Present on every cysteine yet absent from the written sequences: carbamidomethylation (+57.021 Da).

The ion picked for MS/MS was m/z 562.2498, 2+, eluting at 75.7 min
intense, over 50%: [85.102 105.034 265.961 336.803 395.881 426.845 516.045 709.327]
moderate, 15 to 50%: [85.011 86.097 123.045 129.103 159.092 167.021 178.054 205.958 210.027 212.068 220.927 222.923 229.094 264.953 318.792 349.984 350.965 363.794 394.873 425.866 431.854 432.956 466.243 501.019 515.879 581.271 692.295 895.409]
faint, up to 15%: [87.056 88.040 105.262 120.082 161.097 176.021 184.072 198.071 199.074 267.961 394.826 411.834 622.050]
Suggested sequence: NNWQDFSGR (confidence 99%)
Elemental formula: C48H66N16O16
Matched intensity: 18%
Bonds covered: 4 of 8
Protein: Large ribosomal subunit protein uL15/eL18 domain-containing protein (Tc00.1047053506947.100, Q4DA21)
Location: 46-54
Species: Trypanosoma cruzi
Stretches of unproven order: F6-R9
Peak assignments: 466.243 [y4+], 581.271 [y5+], 709.327 [y6+], 895.409 [y7+], 229.094 [b2+], 212.068 [b2-NH3+], 87.056 [a1+], 88.040 [imm. D], 120.082 [imm. F], 159.092 [imm. W]

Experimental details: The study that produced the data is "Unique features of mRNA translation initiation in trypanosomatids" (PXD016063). Organisms in this study: Leishmania tarentolae and Trypanosoma cruzi strain CL Brener. Digest: trypsin. Instrument: Q Exactive.